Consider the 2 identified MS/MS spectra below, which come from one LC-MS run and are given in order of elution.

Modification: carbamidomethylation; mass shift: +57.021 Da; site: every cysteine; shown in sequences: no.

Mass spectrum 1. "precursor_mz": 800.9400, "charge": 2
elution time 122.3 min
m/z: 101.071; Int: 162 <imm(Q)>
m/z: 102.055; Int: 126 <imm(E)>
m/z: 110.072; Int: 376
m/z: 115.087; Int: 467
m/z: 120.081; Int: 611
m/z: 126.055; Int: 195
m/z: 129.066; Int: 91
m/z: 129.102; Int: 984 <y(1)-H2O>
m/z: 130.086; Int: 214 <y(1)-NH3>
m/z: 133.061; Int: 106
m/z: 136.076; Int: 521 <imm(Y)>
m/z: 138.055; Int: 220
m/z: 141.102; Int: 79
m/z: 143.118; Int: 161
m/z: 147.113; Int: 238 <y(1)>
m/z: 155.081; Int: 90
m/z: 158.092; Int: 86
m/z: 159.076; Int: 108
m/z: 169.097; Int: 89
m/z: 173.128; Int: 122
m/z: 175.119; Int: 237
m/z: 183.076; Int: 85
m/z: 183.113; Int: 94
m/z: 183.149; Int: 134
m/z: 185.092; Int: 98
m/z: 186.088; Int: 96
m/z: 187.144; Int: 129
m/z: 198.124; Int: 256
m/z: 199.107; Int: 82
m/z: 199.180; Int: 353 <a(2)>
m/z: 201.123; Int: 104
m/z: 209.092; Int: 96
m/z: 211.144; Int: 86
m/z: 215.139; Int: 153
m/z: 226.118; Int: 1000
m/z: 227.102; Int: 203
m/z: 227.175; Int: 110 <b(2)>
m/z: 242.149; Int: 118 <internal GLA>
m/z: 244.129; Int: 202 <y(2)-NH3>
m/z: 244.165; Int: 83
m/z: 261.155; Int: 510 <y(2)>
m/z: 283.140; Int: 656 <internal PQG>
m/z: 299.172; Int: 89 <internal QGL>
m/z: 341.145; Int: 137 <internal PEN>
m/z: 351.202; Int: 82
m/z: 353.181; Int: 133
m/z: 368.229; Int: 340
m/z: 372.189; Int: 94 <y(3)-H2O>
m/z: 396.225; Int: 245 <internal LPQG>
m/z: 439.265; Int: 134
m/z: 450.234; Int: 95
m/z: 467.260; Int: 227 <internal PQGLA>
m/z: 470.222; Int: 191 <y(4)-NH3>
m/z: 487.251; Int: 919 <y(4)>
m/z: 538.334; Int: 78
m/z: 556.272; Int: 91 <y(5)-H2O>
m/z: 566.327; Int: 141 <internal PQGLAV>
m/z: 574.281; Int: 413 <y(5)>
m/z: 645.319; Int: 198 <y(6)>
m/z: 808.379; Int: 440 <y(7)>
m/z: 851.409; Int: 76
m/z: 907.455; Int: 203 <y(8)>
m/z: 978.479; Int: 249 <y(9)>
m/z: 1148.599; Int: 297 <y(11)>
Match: LLPQGLAVYASPENK as its M+1 isotope
P(correct): 0.90
Organism: Homo sapiens

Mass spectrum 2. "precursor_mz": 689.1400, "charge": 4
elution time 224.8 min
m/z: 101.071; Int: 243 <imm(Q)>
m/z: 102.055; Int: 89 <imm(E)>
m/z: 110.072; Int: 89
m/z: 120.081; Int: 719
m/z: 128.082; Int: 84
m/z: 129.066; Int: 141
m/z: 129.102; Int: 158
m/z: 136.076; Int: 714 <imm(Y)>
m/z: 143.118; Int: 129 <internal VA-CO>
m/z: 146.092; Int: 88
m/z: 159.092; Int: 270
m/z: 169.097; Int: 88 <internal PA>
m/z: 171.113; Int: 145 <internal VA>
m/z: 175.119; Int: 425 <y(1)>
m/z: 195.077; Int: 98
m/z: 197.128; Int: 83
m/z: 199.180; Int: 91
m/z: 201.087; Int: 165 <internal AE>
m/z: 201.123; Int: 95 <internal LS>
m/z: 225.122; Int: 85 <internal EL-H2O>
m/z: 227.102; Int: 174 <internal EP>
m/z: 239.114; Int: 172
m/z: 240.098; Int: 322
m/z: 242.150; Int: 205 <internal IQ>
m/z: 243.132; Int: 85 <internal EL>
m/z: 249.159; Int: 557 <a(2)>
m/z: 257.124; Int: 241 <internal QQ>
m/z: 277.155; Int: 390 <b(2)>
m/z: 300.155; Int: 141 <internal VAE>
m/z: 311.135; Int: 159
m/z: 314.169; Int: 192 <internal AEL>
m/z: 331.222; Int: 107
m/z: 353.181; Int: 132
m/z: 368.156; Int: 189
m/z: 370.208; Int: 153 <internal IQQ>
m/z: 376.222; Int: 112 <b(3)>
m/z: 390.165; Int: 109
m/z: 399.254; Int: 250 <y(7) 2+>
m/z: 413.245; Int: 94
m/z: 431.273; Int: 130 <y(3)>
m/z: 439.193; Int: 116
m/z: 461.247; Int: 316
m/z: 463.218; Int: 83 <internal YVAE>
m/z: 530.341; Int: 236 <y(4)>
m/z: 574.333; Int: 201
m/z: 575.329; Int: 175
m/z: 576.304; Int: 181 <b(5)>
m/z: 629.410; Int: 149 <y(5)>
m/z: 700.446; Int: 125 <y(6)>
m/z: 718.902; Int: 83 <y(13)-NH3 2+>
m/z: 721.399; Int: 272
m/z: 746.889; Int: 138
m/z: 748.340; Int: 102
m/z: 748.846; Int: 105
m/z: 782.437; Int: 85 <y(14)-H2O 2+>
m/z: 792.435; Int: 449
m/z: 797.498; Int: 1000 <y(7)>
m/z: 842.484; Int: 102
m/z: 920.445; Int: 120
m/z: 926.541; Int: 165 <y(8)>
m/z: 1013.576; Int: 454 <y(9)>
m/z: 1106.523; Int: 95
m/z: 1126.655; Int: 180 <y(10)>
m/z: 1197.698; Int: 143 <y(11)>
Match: IYVAELIQQLQQQALSEPAVVQKR as its M+1 isotope
P(correct): 0.90
Organism: Homo sapiens

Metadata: The sample was sourced from Homo sapiens. Protease used: trypsin. Fragmentation = HCD.